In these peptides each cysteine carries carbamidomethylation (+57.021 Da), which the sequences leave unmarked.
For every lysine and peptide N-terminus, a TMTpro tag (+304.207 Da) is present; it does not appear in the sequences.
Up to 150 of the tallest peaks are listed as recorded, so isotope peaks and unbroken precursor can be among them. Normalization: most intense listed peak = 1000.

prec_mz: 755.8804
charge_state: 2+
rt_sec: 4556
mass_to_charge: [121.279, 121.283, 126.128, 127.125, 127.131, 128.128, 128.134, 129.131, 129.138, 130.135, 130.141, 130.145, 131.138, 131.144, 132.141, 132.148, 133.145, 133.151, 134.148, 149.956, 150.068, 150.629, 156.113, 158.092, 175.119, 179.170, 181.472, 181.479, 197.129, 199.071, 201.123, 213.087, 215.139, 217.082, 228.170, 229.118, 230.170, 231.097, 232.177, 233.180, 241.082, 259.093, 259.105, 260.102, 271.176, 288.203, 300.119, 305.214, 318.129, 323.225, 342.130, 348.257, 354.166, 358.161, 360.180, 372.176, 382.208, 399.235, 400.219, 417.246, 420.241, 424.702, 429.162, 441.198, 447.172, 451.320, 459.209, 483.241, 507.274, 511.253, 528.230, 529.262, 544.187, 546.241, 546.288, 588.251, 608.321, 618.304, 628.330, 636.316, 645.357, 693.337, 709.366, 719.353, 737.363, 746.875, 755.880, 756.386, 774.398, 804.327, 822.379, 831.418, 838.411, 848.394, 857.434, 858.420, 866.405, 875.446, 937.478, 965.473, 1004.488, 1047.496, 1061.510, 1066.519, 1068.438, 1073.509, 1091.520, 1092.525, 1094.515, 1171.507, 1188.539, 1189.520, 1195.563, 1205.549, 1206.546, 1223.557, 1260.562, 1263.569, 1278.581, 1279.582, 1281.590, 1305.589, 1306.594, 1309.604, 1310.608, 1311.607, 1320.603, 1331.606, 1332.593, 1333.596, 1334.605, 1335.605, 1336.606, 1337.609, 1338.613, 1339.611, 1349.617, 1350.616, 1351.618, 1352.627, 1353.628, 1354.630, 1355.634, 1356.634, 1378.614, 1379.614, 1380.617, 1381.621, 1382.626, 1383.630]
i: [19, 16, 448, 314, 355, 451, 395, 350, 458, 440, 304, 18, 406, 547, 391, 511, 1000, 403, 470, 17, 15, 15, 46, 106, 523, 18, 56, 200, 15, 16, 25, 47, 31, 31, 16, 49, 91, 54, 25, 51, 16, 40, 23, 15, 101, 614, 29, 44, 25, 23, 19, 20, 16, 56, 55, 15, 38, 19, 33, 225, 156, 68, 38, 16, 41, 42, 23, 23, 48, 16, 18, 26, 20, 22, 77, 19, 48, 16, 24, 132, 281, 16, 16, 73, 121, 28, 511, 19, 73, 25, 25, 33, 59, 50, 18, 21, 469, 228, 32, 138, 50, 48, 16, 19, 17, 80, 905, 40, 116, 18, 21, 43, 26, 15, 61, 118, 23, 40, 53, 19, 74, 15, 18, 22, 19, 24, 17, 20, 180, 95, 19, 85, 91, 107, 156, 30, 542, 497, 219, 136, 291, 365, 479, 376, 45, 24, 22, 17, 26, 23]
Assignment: DSETEVEELR (confident)
Modified residues: only the fixed ones; Calculated monoisotopic mass: 1509.7483 Da; From protein: Oxidation resistance protein 1 (Oxr1, Q4KMM3); Residues: 487-496; Taxon: Mus musculus
Fragment ions: 133.145 (reporter) | 1091.520 (y9) | 288.203 (y2) | 131.144 (reporter) | 175.119 (y1) | 755.880 (parent^2) | 132.148 (reporter) | 134.148 (reporter) | 866.405 (b5) | 129.138 (reporter) | 128.128 (reporter) | 126.128 (reporter) | 130.135 (reporter) | 131.138 (reporter) | 133.151 (reporter) | 128.134 (reporter) | 132.141 (reporter) | 127.131 (reporter) | 129.131 (reporter) | 127.125 (reporter) | 130.141 (reporter) | 645.357 (y5) | 875.446 (y7) | 417.246 (y3) | 420.241 (b1) | 965.473 (b6) | 636.316 (b3) | 737.363 (b4) | 1223.557 (b8) | 1094.515 (b7) | 158.092 (y1-NH3) | 271.176 (y2-NH3) | 1073.509 (y9-H2O) | 546.288 (y4) | 719.353 (b4-H2O) | 774.398 (y6) | 838.411 (a5) | 358.161 (int(EVE)) | 231.097 (int(ET)) | 848.394 (b5-H2O) | 1004.488 (y8) | 229.118 (int(EV)) | 608.321 (a3) | 507.274 (b2) | 213.087 (int(ET-H2O)) | 305.214 (whole tag) | 447.172 (int(SETE)) | 1092.525 (y9+i) | 259.093 (int(EE)) | 400.219 (y3-NH3) | 937.478 (a6) | 217.082 (int(SE)) | 300.119 (int(SET-H2O)) | 746.875 (parent-H2O^2) | 529.262 (y4-NH3) | 1195.563 (a8) | 201.123 (int(EV-CO)) | 318.129 (int(SET)) | 628.330 (y5-NH3) | 459.209 (int(ETEV)) | 858.420 (y7-NH3) | 399.235 (y3-H2O) | 756.386 (parent^2+i) | 1066.519 (a7) | 130.145 (reporter) | 857.434 (y7-H2O) | 354.166 (int(EEL-H2O)) | 241.082 (int(EE-H2O)) | 618.304 (b3-H2O) | 709.366 (a4) | 199.071 (int(SE-H2O)) | 372.176 (int(EEL)) | 1205.549 (b8-H2O)

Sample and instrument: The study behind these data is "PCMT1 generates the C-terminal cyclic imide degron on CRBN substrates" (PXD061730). Organisms in this study: Homo sapiens and Mus musculus. Recorded for this sample: run type: fraction series; material: hippocampus; tmt channels: wild type and Crbn knockout mice (4 each); fraction: 10. Proteins were cut into peptides with trypsin. Run on Orbitrap Eclipse, fragmented with HCD.